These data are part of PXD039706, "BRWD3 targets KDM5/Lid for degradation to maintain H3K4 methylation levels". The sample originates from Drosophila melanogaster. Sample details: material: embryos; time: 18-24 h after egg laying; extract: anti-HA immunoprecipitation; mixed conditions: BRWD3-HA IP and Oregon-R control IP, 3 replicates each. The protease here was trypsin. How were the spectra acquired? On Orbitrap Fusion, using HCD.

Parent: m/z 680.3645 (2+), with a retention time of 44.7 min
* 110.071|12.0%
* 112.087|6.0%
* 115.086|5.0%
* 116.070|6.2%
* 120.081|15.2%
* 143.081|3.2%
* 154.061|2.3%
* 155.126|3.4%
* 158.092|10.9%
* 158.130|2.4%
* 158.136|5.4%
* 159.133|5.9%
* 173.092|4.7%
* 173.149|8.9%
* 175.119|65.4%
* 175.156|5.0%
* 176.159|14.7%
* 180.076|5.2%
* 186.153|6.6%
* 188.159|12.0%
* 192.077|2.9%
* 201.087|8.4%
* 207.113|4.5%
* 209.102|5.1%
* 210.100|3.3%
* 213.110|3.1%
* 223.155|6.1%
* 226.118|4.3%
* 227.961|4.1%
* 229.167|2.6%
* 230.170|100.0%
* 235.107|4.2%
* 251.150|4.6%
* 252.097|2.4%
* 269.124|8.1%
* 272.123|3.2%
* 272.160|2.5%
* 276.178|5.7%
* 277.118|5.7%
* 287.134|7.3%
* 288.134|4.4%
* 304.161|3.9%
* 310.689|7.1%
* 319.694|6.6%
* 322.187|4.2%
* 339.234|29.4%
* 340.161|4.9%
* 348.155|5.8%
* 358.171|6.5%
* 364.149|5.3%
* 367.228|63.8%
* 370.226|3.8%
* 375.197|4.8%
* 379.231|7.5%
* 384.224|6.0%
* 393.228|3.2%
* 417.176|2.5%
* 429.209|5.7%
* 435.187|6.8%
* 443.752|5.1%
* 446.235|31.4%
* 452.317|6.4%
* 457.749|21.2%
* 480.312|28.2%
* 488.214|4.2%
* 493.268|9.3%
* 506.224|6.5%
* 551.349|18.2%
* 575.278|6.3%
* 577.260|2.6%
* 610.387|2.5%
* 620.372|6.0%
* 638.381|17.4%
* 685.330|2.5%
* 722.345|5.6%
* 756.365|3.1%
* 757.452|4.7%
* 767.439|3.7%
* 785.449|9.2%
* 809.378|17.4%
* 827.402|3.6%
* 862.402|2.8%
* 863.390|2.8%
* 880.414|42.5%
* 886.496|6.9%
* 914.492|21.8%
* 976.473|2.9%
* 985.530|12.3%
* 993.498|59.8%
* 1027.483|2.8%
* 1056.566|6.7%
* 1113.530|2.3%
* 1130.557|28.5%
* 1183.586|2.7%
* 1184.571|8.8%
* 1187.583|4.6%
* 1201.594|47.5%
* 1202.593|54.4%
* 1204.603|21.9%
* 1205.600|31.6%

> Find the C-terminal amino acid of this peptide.
Residue: arginine (R).

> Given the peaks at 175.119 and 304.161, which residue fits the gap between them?
For a gap of 129.042, the match is glutamate (E), with residue mass 129.043.

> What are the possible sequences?
[TMT6plex]-HIASFEAAER
How sure: high

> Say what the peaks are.
110.071,imm. H
112.087,imm. R-NH3
115.086,AA-CO internal
120.081,imm. F
143.081,AA internal
158.092,y1-NH3
173.092,EA-CO internal
175.119,y1
201.087,EA internal
207.113,SF-CO internal
230.170,whole tag
235.107,SF internal
272.123,EAA internal
272.160,IAS internal
277.118,FE internal
287.134,y2-NH3
304.161,y2
339.234,a1
348.155,FEA internal
358.171,y3-NH3
364.149,SFE internal
367.228,b1
375.197,y3
384.224,b5-H2O²⁺
393.228,b5²⁺
429.209,y4-NH3
435.187,ASFE internal
446.235,y4
452.317,a2
457.749,b6²⁺
480.312,b2
493.268,b7²⁺
551.349,b3
575.278,y5
610.387,a4
620.372,b4-H2O
638.381,b4
722.345,y6
757.452,a5
767.439,b5-H2O
785.449,b5
809.378,y7
862.402,y8-H2O
863.390,y8-NH3
880.414,y8
886.496,a6
914.492,b6
976.473,y9-NH3
985.530,b7
993.498,y9
1056.566,b8

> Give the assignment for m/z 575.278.
The peak at m/z 575.278 is assigned to y5, which represents the last 5 residues (EAAER), charge 1+.

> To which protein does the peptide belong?
Probable elongation factor 1-beta (eEF1beta, O96827), residues 58 to 67.

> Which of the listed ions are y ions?
y1, y2, y3, y4, y5, y6, y7, y8 and y9.